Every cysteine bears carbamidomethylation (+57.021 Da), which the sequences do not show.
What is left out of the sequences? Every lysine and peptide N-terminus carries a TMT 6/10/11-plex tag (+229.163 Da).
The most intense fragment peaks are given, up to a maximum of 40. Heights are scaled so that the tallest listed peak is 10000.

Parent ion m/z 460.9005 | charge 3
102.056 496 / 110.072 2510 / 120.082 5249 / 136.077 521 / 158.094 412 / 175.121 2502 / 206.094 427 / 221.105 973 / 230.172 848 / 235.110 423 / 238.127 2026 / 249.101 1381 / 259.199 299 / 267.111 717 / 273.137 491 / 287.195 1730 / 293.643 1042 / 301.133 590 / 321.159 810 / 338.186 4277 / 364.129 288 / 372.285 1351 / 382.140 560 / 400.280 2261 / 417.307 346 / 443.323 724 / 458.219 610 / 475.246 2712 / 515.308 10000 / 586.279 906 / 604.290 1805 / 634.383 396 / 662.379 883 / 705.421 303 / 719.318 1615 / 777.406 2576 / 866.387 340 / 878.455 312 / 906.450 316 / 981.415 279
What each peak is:
m/z 175.121: y1 +R
m/z 338.186: y2 +Y
m/z 475.246: y3 +H
m/z 238.127: y3++
m/z 604.290: y4 +E
m/z 719.318: y5 +D
m/z 866.387: y6 +F
m/z 981.415: y7 +D
m/z 287.195: b1 +G
m/z 400.280: b2 +L
m/z 515.308: b3 +D
m/z 662.379: b4 +F
m/z 777.406: b5 +D
m/z 906.450: b6 +E
m/z 158.094: y1-NH3
m/z 321.159: y2-NH3
m/z 458.219: y3-NH3
m/z 586.279: y4-H2O
m/z 293.643: y4-H2O++
m/z 259.199: a1
m/z 372.285: a2
m/z 634.383: a4
m/z 878.455: a6
m/z 249.101: internal-EH-H2O
m/z 267.111: internal-EH
m/z 273.137: internal-HY-CO
m/z 301.133: internal-HY
m/z 364.129: internal-DEH-H2O
m/z 382.140: internal-DEH
m/z 102.056: imm(E)
m/z 110.072: imm(H)
m/z 120.082: imm(F)
m/z 136.077: imm(Y)
m/z 230.172: cleaved tag
Peptide call: GLDFDEHYR [firm, 99%]
Modified residues: only the fixed ones
Theoretical neutral mass: 1379.6673 Da
Precursor error: +9.0 ppm
Share of listed intensity explained: 94%
Protein's organism: Desulfitobacterium hafniense

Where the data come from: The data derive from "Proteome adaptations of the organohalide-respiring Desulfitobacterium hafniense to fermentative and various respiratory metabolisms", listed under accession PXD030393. Material from Desulfitobacterium hafniense DCB-2 was analysed. Conditions of this sample: strain: DCB-2; material: cells; extract: OFF-Gel peptide fraction; fraction: 02. Digestion was done with trypsin. Instrument used: Orbitrap Fusion Lumos. Fragmentation used: HCD.